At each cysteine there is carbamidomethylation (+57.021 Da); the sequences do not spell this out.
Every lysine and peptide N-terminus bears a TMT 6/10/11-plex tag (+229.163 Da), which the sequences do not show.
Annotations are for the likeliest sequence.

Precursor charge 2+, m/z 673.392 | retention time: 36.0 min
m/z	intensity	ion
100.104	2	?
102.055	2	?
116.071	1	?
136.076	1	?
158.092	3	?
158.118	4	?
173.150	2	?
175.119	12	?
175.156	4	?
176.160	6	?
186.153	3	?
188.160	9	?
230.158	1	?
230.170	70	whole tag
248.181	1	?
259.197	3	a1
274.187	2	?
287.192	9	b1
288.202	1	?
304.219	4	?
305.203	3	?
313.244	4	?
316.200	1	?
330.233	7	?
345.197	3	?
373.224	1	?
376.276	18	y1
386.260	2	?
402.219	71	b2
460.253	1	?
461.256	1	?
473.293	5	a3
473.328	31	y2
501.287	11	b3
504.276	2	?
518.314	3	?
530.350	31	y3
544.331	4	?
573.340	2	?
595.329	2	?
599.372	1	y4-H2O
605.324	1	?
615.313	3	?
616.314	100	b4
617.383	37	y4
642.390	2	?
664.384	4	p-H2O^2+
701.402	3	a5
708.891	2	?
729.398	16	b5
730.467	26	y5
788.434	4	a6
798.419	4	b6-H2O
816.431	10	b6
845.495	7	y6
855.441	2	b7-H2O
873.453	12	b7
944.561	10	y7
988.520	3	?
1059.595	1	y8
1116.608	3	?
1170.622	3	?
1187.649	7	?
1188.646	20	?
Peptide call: GDVDISGPK - secure
Share of listed intensity explained: 78%; Backbone bonds with an ion: 8 of 8; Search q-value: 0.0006; Order not fixed by the main ion series: none

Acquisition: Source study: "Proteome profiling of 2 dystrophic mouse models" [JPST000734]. Derived from Mus musculus. Recorded for this sample: strain: C57BL/6 background; material: tibialis anterior muscle; health: mixed: healthy and Duchenne muscular dystrophy models; time: 16 weeks of age; multiplexed genotypes: wild type, mdx, mdx52 (3 mice each); fraction: IEF fraction 23. Enzymatic digestion was performed using trypsin. Measured on Q Exactive (HCD).